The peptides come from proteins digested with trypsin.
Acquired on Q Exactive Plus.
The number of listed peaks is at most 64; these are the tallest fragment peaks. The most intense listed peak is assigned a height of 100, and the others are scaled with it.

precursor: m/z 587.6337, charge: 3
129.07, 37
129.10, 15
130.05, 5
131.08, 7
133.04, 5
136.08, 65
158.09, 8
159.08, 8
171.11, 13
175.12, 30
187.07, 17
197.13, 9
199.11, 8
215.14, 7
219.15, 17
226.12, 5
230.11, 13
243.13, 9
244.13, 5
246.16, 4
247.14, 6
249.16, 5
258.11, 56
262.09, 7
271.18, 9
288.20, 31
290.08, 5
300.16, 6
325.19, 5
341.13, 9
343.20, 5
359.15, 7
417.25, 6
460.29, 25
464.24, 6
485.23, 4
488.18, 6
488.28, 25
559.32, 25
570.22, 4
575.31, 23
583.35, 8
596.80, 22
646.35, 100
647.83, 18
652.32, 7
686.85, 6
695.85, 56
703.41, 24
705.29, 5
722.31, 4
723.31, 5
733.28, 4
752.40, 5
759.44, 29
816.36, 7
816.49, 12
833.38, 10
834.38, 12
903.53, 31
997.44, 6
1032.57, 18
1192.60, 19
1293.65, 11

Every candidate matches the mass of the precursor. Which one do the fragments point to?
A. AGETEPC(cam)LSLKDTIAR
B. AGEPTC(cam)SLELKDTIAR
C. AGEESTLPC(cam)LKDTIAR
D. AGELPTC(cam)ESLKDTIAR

It is D, AGELPTC(cam)ESLKDTIAR. Per candidate, the matched b and y ions number 11 for A, 10 for B, 9 for C and 15 for D.

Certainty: 99%
What each peak is: y12++ at 695.85; b3+ at 258.11; b2+ at 129.07; y8+ at 903.53; y1+ at 175.12; y4+ at 460.29; y6+ at 703.41; y5+ at 575.31; y10++ at 596.80; y10+ at 1192.60; y9+ at 1032.57; int. GE at 187.07; a3+ at 230.11; int. PT-CO at 171.11; y7+ at 816.49; y11+ at 1293.65; int. EL at 243.13; int. TI-H2O at 197.13; int. PT at 199.11; y1-NH3+ at 158.09; int. GE-CO at 159.08; int. TI at 215.14; int. TC(cam) at 262.09; y12-H2O++ at 686.85; int. GEL at 300.16; int. PTC(cam)E at 488.18; int. KD at 244.13; y13++ at 752.40; int. C(cam)E at 290.08; imm. C(cam) at 133.04; y2+ at 246.16